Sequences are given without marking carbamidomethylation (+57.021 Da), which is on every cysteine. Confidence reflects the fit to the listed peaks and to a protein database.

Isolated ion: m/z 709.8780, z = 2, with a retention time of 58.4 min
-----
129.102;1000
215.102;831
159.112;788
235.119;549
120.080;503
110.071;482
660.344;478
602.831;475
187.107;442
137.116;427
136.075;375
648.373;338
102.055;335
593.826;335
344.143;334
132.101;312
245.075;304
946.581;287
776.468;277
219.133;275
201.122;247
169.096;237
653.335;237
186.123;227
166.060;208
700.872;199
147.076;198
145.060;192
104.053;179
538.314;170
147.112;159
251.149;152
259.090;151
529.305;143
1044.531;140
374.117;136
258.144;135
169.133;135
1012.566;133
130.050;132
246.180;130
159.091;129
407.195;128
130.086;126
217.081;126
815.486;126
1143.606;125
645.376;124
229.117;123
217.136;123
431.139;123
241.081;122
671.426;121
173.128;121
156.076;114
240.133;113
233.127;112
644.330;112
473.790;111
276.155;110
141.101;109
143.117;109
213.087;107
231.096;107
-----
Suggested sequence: VDEEGLKKLMGSL (0.99)
Chemical formula: C61H107N15O21S
Theoretical neutral mass: 1417.7487 Da
Backbone bonds with an ion: 10 of 12
Source protein: Protein S100-A2 (S100A2, P29034)
Taxon: Homo sapiens
Precursor neutral mass: 1417.741 Da
Order not shown by the fragments: G5-L6, K8-L9
Ion assignments:
-----
129.102;1000 <?>
215.102;831 <b2>
159.112;788 <?>
235.119;549 <?>
120.080;503 <?>
110.071;482 <?>
660.344;478 <y12^2+>
602.831;475 <y11^2+>
187.107;442 <a2>
137.116;427 <?>
136.075;375 <?>
648.373;338 <y6>
102.055;335 <immonium E>
593.826;335 <y11-18^2+>
344.143;334 <b3>
132.101;312 <y1>
245.075;304 <?>
946.581;287 <y9>
776.468;277 <y7>
219.133;275 <y2>
201.122;247 <y2-18>
169.096;237 <?>
653.335;237 <?>
186.123;227 <?>
166.060;208 <?>
700.872;199 <prec-18^2+>
147.076;198 <?>
145.060;192 <?>
104.053;179 <immonium M>
538.314;170 <y10^2+>
147.112;159 <?>
251.149;152 <?>
259.090;151 <?>
529.305;143 <y10-18^2+>
1044.531;140 <?>
374.117;136 <int DEE>
258.144;135 <y3-18>
169.133;135 <?>
1012.566;133 <b9>
130.050;132 <?>
246.180;130 <?>
159.091;129 <?>
407.195;128 <y4>
130.086;126 <?>
217.081;126 <?>
815.486;126 <?>
1143.606;125 <b10>
645.376;124 <?>
229.117;123 <?>
217.136;123 <?>
431.139;123 <int DEEG>
241.081;122 <?>
671.426;121 <?>
173.128;121 <?>
156.076;114 <?>
240.133;113 <?>
233.127;112 <?>
644.330;112 <b12^2+>
473.790;111 <y9^2+>
276.155;110 <y3>
141.101;109 <?>
143.117;109 <?>
213.087;107 <?>
231.096;107 <?>
-----

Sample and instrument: The sample under study is from Homo sapiens. Conditions of this sample: material: cell lysate; method: SILAC, Q Exactive; silac pair: MCF-10A vs MCF-7. Dissociation method: HCD.